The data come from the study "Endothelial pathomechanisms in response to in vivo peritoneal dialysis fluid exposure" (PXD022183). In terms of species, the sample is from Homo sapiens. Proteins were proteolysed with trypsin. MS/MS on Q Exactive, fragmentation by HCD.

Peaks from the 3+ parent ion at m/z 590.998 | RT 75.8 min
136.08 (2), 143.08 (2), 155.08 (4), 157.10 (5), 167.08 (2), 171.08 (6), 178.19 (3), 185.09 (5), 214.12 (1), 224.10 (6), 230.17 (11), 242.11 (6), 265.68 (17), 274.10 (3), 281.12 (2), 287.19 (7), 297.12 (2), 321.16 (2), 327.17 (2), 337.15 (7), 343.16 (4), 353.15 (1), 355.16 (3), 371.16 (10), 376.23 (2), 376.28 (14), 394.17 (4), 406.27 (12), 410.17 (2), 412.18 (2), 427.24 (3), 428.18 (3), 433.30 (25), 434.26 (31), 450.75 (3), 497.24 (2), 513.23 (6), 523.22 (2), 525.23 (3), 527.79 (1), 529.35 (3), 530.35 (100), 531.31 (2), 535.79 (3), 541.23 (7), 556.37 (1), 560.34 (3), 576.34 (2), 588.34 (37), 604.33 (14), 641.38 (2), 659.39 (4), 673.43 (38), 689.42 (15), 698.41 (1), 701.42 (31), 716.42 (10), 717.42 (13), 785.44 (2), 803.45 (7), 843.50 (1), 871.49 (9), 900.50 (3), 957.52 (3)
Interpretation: (tmt)-GFPGLP(ox)GPSGEPGK(tmt) (0.65)
Observed mass: 1769.972 Da
Matched peaks: 376.28 is y1, 433.30 is y2, 530.35 is y3, 265.68 is y3++, 659.39 is y4, 716.42 is y5, 803.45 is y6, 900.50 is y7, 450.75 is y7++, 957.52 is y8, 535.79 is y9++, 287.19 is b1, 434.26 is b2, 531.31 is b3, 588.34 is b4, 701.42 is b5, 871.49 is b7, 641.38 is y4-H2O, 698.41 is y5-H2O, 785.44 is y6-H2O, 406.27 is a2, 560.34 is a4, 673.43 is a5, 843.50 is a7, 143.08 is int(P(ox)G-CO), 155.08 is int(PG), 157.10 is int(PS-CO), 167.08 is int(PS-H2O), 171.08 is int(P(ox)G), 185.09 is int(PS), 224.10 is int(GPS-H2O), 242.11 is int(GPS), 274.10 is int(SGE), 355.16 is int(P(ox)GPS), 371.16 is int(PSGE), 412.18 is int(P(ox)GPSG), 525.23 is int(PSGEPG), 541.23 is int(P(ox)GPSGE), 230.17 is cleaved tag